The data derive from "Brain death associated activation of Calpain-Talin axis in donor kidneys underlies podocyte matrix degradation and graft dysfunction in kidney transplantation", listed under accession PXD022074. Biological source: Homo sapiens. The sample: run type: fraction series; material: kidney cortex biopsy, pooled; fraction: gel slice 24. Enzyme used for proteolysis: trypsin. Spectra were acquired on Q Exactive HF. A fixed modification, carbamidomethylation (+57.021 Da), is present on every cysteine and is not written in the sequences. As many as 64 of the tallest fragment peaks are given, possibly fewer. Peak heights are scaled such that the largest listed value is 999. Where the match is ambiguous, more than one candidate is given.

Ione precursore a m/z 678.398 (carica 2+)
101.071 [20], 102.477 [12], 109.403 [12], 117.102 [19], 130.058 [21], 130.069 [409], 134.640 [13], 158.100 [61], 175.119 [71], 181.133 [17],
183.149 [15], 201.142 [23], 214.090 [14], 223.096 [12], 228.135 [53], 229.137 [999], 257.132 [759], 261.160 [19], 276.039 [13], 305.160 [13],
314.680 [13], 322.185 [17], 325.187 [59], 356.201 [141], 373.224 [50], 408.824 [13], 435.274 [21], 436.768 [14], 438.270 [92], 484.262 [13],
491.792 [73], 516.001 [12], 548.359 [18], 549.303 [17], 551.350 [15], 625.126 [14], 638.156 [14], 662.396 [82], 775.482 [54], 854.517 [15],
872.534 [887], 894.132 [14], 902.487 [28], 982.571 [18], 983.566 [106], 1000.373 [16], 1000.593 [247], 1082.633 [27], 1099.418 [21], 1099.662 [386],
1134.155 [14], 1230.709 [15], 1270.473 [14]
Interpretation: (+26)-VMVQPINLIFR, medium
Neutral mass: 1354.781 Da
Fragment matches:
ion	m/z
imm Q	101.071
y1	175.119
internal VQ	228.135
a2	229.137
b2	257.132
internal IF	261.160
y2-NH3	305.160
y2	322.185
internal VQP	325.187
b3	356.201
y3	435.274
y7++	436.768
internal VQPI	438.270
b4	484.262
y4	548.359
y5	662.396
y6	775.482
y7	872.534
y8-NH3	983.566
y8	1000.593
y9-NH3	1082.633
y9	1099.662
y10	1230.709